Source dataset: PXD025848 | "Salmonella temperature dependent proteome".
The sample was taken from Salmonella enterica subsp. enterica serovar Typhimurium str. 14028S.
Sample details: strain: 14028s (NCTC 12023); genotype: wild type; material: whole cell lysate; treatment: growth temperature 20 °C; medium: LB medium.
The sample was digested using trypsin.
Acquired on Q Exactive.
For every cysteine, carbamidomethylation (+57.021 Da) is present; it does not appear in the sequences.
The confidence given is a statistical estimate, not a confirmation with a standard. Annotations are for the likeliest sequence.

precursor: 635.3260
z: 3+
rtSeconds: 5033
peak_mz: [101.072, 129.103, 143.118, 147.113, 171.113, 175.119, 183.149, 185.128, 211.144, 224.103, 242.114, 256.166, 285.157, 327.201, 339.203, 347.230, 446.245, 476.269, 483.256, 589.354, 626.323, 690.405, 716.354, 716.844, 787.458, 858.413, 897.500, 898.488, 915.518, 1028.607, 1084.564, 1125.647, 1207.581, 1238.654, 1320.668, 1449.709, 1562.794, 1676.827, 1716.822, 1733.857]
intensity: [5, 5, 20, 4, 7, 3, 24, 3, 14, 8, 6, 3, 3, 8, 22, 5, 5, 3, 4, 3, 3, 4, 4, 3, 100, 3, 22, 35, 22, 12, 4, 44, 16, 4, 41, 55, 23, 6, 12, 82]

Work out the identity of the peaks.
175.119  y1 +R
446.245  y7++
1207.581  y10 +SND
1320.668  y11 +L
1449.709  y12 +E
1562.794  y13 +L
1676.827  y14 +N
1733.857  y15 +G
171.113  b2 +AV
716.354  y12-H2O++
716.844  y12-NH3++
1716.822  y15-NH3
143.118  a2
285.157  int GNL

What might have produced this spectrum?
AVGNLELSNDEVRFNAR 99%
Probable second peptide in the scan: GSPIQPTLESLK, 2+, precursor 635.36. Ions: y1 147.113, b3 242.114, y3 347.230, y4 476.269, b5 483.256, y5 589.354, y6 690.405, y7 787.458, y8 915.518, y10 1125.647